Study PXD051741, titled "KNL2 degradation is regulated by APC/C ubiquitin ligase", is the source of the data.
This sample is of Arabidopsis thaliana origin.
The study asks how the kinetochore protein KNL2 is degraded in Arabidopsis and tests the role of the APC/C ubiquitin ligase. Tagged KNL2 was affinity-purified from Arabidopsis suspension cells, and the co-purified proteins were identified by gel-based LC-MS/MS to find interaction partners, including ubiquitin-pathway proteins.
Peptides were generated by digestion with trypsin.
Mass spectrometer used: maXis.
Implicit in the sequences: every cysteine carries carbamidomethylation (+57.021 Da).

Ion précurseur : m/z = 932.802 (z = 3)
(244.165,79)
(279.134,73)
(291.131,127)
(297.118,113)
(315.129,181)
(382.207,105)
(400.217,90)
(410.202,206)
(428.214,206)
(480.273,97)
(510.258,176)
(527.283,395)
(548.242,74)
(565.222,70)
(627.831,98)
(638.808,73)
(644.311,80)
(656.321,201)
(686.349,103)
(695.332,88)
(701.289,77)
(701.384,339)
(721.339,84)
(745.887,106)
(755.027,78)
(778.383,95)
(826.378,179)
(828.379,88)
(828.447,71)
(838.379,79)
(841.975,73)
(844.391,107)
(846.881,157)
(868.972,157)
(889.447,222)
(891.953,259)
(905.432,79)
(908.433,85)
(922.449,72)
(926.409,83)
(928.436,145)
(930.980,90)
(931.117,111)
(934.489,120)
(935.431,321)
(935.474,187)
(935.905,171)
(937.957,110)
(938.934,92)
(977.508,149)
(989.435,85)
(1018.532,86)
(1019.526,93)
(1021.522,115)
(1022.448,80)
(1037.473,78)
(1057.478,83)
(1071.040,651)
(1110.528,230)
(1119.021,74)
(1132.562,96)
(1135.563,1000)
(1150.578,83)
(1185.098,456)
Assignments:
244.165  y2+
828.447  y8+
627.831  y12++
868.972  y17++
1071.040  y21++
1135.563  y22++
1185.098  y23++
315.129  b3+
428.214  b4+
527.283  b5+
656.321  b6+
844.391  b8+
928.436  b18++
297.118  b3-H2O+
410.202  b4-H2O+
510.258  b5-NH3+
695.332  b7-H2O+
826.378  b8-H2O+
400.217  a4+
Candidate: EANLVEGMSEPSGLKPTDLPSVDSVPK
Chance of being right: 0.90
Other contenders: none found
Modified residues: none | Chemical formula: C120H198N30O44S | Matched intensity: 47%